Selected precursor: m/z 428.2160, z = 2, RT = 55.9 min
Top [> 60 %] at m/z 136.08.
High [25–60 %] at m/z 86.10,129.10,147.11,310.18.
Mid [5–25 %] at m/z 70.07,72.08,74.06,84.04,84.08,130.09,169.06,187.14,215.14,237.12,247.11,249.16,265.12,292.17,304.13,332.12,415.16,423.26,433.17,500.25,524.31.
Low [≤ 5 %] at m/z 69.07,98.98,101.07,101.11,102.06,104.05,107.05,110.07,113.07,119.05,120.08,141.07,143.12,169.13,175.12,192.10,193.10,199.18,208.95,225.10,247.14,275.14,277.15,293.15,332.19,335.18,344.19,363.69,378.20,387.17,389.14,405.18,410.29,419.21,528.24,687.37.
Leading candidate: ATMELYK (prob. 0.55); or M[+15.9949]EGVLYK (prob. 0.30)
Different peptides fit this precursor.
Fragment ions, assuming the first: 74.06: T immonium, 84.04: E-H2O immonium, 84.08: K-NH3 immonium, 86.10: L/I immonium, 101.11: K immonium, 102.06: E immonium, 104.05: M immonium, 129.10: y1-H2O+, 130.09: y1-NH3+, 136.08: Y immonium, 147.11: y1+, 249.16: LY-CO internal, 277.15: LY internal, 292.17: y2-H2O+, 304.13: b3+, 310.18: y2+, 405.18: a4+, 415.16: b4-H2O+, 419.21: precursor-H2O++, 423.26: y3+, 433.17: b4+

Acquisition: Organisms in this study: Homo sapiens and Mus musculus. Enzyme used for proteolysis: trypsin. The instrument was Q Exactive.